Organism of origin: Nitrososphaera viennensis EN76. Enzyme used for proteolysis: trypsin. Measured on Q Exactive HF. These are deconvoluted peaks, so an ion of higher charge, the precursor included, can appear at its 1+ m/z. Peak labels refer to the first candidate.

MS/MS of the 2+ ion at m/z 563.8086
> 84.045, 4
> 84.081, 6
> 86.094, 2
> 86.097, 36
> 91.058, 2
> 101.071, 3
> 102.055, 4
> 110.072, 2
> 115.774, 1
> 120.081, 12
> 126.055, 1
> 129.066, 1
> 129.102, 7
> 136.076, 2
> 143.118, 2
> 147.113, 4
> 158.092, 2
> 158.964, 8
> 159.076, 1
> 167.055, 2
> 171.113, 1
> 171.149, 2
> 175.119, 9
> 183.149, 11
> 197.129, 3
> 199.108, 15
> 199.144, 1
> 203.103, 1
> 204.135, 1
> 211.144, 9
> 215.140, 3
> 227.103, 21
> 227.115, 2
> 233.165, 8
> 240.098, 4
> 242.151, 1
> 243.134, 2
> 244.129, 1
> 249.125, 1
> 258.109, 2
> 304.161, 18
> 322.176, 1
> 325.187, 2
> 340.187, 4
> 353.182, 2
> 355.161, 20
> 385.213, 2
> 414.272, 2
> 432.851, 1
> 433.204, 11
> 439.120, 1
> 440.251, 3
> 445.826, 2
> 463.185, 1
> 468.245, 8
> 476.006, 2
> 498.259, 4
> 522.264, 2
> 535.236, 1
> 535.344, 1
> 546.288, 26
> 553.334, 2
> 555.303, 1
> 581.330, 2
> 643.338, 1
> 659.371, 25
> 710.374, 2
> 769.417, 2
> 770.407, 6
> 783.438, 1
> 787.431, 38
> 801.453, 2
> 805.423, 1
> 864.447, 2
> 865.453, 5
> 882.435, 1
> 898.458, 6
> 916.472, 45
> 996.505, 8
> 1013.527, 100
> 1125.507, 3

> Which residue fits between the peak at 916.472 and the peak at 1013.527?
Difference 97.055, in line with proline (P) (residue mass 97.053).

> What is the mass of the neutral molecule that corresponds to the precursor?
Evaluating 2 × (m/z − 1.00728) gives 1125.603 Da.

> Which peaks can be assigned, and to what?
84.045 E-H2O immonium; 86.097 L/I immonium; 101.071 Q immonium; 102.055 E immonium; 158.092 y1-NH3; 175.119 y1; 183.149 a2; 199.108 int(PE-CO); 211.144 b2; 215.140 int(LE-CO); 227.103 int(PE); 240.098 int(EQ-H2O); 242.151 int(QI); 243.134 int(LE); 258.109 int(EQ); 304.161 y2; 322.176 b3-H2O; 340.187 b3; 355.161 int(PEQ); 385.213 y6-H2O++; 433.204 y3; 440.251 a4; 468.245 b4; 498.259 y8-H2O++; 546.288 y4; 553.334 a5; 581.330 b5; 659.371 y5; 710.374 int(PEQILE); 769.417 y6-H2O; 770.407 y6-NH3; 787.431 y6; 898.458 y7-H2O; 916.472 y7; 996.505 y8-NH3; 1013.527 y8

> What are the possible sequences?
LPEQILEER
Est. probability: 0.99

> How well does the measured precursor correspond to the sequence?
Using the theoretical m/z of 563.8088, one obtains an error of -0.3 ppm.

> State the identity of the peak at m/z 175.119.
mz=175.119; ion=y1; description=the last residue (R), charge 1+

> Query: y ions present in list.
y1, y2, y3, y4, y5, y6, y7 and y8.